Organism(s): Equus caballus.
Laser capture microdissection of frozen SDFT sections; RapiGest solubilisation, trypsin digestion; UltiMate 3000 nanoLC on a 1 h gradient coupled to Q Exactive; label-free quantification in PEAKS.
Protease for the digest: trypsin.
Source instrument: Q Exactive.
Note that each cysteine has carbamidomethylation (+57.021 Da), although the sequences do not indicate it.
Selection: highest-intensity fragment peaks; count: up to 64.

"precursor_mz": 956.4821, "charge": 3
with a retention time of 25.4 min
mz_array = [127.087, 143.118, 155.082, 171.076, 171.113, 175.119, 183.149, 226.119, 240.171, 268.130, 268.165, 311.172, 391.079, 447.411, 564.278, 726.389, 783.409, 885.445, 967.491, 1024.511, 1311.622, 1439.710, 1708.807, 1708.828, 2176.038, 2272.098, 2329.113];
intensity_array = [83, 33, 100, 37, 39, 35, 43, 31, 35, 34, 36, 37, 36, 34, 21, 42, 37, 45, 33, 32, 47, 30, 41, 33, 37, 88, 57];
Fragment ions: [(155.082, "int GP"), (2272.098, "y26"), (127.087, "int GP-28"), (2329.113, "y27"), (1311.622, "y15"), (726.389, "y8"), (171.113, "b2"), (171.076, "int P(ox)G"), (783.409, "y9"), (311.172, "b4-18"), (268.165, "int GPI"), (175.119, "y1"), (268.130, "int GPP(ox)"), (1708.828, "y19"), (143.118, "a2"), (967.491, "y11"), (1024.511, "y12"), (226.119, "int GPA"), (1439.710, "y16")]
Likeliest peptide: GLTGPIGPP(ox)GPAGAPGDKGETGPSGPAGPTGAR [long shot, 30%]
Measured neutral mass: 2866.424 Da